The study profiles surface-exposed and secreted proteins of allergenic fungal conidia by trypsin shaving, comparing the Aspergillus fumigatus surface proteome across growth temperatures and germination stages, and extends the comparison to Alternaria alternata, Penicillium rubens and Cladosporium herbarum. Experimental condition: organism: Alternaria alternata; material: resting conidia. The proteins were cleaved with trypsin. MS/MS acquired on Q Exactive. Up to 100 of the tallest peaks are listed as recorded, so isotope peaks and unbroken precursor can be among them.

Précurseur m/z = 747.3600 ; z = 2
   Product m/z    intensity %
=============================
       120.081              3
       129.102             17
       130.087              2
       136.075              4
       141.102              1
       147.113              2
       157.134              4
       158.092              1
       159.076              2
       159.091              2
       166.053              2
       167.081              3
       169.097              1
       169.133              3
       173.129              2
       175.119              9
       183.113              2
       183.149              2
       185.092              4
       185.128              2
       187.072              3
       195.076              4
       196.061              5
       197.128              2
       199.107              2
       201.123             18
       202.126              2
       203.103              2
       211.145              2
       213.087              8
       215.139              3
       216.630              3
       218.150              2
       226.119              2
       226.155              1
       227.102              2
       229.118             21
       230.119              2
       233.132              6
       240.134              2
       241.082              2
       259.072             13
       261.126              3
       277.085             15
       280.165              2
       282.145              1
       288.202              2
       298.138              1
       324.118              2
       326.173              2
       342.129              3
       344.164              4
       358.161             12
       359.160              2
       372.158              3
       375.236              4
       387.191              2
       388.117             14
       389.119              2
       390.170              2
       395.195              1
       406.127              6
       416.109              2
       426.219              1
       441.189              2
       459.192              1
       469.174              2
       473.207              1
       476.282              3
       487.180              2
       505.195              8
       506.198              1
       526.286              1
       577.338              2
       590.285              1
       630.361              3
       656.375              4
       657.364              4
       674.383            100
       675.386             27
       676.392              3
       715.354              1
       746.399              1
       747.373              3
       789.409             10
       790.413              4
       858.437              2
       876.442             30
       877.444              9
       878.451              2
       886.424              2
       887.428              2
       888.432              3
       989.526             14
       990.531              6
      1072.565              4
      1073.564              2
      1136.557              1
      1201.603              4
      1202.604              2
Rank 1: VEEM[+15.9949]ISDPTTSIR
How sure: 99%
Chemical formula: C61H104N16O25S
Mass error: -1.7 ppm
Share of listed intensity explained: 74%
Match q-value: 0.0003
Measured neutral mass: 1492.705 Da
Residues whose order the peaks leave open: V1-E2, P8-T9
Labelled peaks:
y1-NH3	158.092
y1	175.119
int. DP-CO	185.092
int. PT	199.107
a2	201.123
a2 iso1	202.126
int. TT	203.103
int. DP	213.087
b2	229.118
b2 iso1	230.119
int. M[+15.9949]I-CO	233.132
int. EM[+15.9949]-H2O	259.072
int. M[+15.9949]I	261.126
int. EM[+15.9949]	277.085
y2	288.202
b3	358.161
int. EM[+15.9949]I-H2O	372.158
y3	375.236
int. EEM[+15.9949]-H2O	388.117
int. EEM[+15.9949]-H2O iso1	389.119
int. EM[+15.9949]I	390.170
int. EEM[+15.9949]	406.127
y4	476.282
b4-H2O	487.180
b4	505.195
b4 iso1	506.198
y6-H2O	656.375
y6	674.383
y6 iso1	675.386
y6 iso2	676.392
y7	789.409
y7 iso1	790.413
y8-H2O	858.437
y8	876.442
y8 iso1	877.444
y8 iso2	878.451
y9	989.526
y9 iso1	990.531
y10-CH4SO	1072.565
y10-CH4SO iso1	1073.564
y10	1136.557
y11-CH4SO	1201.603
y11-CH4SO iso1	1202.604